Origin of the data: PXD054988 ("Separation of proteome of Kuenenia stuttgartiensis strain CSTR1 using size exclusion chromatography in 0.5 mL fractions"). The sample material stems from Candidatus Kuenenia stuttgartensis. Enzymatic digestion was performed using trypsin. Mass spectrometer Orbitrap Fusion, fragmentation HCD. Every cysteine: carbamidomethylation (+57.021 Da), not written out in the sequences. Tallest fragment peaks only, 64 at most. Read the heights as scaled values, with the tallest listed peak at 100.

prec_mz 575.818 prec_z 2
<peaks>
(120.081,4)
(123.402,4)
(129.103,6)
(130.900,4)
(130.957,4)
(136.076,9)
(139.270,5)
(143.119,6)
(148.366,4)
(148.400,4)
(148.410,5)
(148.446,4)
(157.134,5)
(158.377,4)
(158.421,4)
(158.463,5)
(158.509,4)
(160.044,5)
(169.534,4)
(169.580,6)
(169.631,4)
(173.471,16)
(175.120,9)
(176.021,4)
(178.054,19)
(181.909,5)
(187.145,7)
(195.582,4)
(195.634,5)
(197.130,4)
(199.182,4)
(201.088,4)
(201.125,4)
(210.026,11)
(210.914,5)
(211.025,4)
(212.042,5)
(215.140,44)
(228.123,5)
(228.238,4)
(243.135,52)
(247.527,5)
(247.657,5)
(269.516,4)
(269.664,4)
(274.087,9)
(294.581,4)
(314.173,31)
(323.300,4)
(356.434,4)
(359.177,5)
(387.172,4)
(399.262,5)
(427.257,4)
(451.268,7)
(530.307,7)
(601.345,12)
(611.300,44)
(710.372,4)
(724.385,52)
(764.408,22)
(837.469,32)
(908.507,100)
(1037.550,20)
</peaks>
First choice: LEALICYIR
Confidence: firm, 99%
Modified residues: only the fixed ones
Elemental formula: C52H87N13O14S
Calculated monoisotopic mass: 1149.6216 Da
Intensity explained: 59%
Order taken from the database: Y7-I8
Assignments: 136.076 is imm. Y; 175.120 is y1; 201.088 is int(EA); 215.140 is a2; 243.135 is b2; 314.173 is b3; 399.262 is a4; 427.257 is b4; 451.268 is y3; 611.300 is y4; 724.385 is y5; 837.469 is y6; 908.507 is y7; 1037.550 is y8